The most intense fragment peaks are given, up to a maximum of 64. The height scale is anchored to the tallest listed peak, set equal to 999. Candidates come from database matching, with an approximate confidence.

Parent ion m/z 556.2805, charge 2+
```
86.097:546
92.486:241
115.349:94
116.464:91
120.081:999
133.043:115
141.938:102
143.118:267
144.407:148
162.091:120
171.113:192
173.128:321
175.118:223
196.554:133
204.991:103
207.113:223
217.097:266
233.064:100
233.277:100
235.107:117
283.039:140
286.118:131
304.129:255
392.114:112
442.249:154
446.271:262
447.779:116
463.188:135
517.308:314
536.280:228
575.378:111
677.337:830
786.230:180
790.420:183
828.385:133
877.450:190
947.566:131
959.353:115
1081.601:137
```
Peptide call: FSSIC[Carbamidomethyl]ASALR
Reliability: secure, 99%
Modified residues: carbamidomethylation on C5
Elemental formula: C47H78N14O15S
Precursor error: -2.5 ppm
Intensity explained: 54%
Bonds covered: 6 of 9
Observed mass: 1110.546 Da
Residues the ladder does not order: F1-S2, S7-L9
Annotation: 175.12 -> y1+, 446.27 -> y4+, 517.31 -> y5+, 677.34 -> y6+, 790.42 -> y7+, 877.45 -> y8+, 235.11 -> b2+, 217.10 -> b2-H2O+, 304.13 -> b3-H2O+, 207.11 -> a2+, 86.10 -> imm L/I, 120.08 -> imm F, 133.04 -> imm C(cam)

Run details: The material is from Sparus aurata. Sample conditions: material: liver; trial: net handling; time: 45 days. Digestion protease: trypsin. Data were collected on Q Exactive.